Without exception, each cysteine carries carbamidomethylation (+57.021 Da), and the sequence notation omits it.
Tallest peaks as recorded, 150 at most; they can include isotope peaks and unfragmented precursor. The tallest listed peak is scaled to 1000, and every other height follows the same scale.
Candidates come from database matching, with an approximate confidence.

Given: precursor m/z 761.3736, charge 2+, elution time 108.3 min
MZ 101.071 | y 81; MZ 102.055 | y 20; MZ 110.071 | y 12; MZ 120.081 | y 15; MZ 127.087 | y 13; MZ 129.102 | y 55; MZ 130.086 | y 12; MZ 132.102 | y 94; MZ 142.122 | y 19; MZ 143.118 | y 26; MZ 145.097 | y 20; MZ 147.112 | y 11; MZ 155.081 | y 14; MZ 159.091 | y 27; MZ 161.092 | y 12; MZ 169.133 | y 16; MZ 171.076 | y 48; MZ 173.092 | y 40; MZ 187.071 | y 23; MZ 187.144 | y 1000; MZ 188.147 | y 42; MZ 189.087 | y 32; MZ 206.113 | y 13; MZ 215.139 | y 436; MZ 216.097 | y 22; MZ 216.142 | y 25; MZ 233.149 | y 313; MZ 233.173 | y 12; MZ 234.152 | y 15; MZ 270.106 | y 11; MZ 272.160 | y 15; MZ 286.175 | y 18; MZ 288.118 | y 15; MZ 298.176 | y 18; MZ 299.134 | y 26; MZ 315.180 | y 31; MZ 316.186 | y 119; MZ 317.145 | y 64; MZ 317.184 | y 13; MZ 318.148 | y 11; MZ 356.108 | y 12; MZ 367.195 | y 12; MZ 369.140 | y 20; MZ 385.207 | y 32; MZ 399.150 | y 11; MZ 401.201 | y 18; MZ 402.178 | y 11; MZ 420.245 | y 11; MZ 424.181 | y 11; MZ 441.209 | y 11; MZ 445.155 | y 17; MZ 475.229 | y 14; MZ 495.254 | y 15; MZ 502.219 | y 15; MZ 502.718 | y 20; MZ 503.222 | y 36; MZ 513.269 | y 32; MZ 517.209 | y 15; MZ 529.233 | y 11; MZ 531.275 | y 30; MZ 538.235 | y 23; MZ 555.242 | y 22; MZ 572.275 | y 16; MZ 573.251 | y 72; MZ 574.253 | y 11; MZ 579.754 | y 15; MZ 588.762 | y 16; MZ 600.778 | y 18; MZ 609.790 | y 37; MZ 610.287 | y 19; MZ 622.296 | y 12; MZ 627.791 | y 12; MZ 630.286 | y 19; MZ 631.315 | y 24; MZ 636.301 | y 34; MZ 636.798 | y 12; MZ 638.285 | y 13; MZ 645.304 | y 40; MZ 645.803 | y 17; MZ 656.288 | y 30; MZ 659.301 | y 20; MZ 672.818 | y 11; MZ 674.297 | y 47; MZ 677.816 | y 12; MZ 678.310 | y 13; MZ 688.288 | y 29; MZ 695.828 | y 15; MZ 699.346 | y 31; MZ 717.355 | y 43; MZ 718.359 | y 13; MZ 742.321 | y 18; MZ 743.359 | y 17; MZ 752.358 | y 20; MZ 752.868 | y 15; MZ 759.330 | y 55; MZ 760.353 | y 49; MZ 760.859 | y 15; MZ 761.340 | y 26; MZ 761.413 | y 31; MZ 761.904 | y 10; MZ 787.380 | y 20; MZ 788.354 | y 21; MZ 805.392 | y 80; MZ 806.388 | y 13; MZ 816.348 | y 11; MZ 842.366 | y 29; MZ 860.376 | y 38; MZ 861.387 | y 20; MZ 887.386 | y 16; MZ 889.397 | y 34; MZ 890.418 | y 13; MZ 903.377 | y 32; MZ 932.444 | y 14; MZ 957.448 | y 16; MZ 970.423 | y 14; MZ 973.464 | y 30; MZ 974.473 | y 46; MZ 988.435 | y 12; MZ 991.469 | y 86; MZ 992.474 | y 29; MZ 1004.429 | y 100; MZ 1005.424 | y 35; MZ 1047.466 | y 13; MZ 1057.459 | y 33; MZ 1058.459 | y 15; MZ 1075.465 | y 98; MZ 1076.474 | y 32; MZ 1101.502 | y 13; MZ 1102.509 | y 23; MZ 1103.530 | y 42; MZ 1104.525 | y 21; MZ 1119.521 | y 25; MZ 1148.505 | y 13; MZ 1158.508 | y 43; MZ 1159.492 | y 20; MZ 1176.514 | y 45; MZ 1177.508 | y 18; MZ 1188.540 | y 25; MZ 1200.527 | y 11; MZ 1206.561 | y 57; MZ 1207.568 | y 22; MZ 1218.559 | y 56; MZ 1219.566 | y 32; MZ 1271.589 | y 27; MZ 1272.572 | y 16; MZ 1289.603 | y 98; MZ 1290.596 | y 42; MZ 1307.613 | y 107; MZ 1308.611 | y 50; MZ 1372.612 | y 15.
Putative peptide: TITSQWKEEDATL, almost certain, 99%
PTMs: none
Elemental formula: C66H104N16O25
Theoretical neutral mass: 1520.7359 Da
Error: -2.1 ppm
Bond coverage: 9 of 12
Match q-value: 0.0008
Protein: Methylmalonate-semialdehyde/malonate-semialdehyde dehydrogenase [acylating], mitochondrial (ALDH6A1, Q02252)
Organism: Homo sapiens
Measured neutral mass: 1520.733 Da
Peak assignments: 187.14 (a2), 215.14 (b2), 233.15 (y2), 316.19 (b3), 1307.61 (y11), 1289.60 (b11), 132.10 (y1), 991.47 (y8), 101.07 (immonium Q), 805.39 (y7), 317.15 (internal TSQ), 1206.56 (y10), 1218.56 (b10), 1308.61 (y11 iso1), 171.08 (internal TS-H2O), 717.36 (b6), 1103.53 (b9), 1290.60 (b11 iso1), 188.15 (a2 iso1), 645.30 (b11^2), 173.09 (internal AT), 609.79 (b10^2), 503.22 (internal TSQW), 636.30 (b11-H2O^2), 513.27 (b5-H2O), 189.09 (internal TS), 385.21 (b4-H2O), 1219.57 (b10 iso1), 699.35 (b6-H2O), 315.18 (internal WK), 531.28 (b5), 973.46 (y8-H2O), 992.47 (y8 iso1), 1271.59 (b11-H2O), 159.09 (immonium W), 299.13 (internal TSQ-H2O), 1119.52 (y9), 216.14 (b2 iso1), 1188.54 (y10-H2O), 187.07 (internal DA), 1102.51 (y9-NH3), 1207.57 (y10 iso1), 216.10 (internal SQ), 1104.53 (b9 iso1), 752.36 (prec-H2O^2), 787.38 (y7-H2O), 145.10 (internal AT-CO), 102.06 (immonium E), 610.29 (b10^2 iso1), 600.78 (b10-H2O^2), 298.18 (b3-H2O), 401.20 (y4-H2O), 286.18 (y3-H2O), 445.16 (internal EEDA), 645.80 (b11^2 iso1), 1272.57 (b11-NH3), 695.83 (b12^2), 234.15 (y2 iso1), 288.12 (internal DAT), 155.08 (internal AT-H2O), 718.36 (b6 iso1), 161.09 (internal TS-CO), 636.80 (b11-H2O^2 iso1), 318.15 (internal TSQ iso1), 402.18 (internal SQW), 270.11 (internal DAT-H2O)

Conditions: The sample derives from Homo sapiens. Sarkosyl-insoluble pellets dissolved in hexafluoroisopropanol, dried, reduced/alkylated in urea, digested with Lys-C then trypsin, desalted on C18/Poros R3 stage tips; label-free LC-MS/MS on Q Exactive Plus Orbitrap. Recorded for this sample: material: brain; extract: sarkosyl-insoluble fraction; method: label-free LC-MS/MS, Q Exactive Plus. Peptides were produced with trypsin as the protease. Fragmentation was carried out by HCD.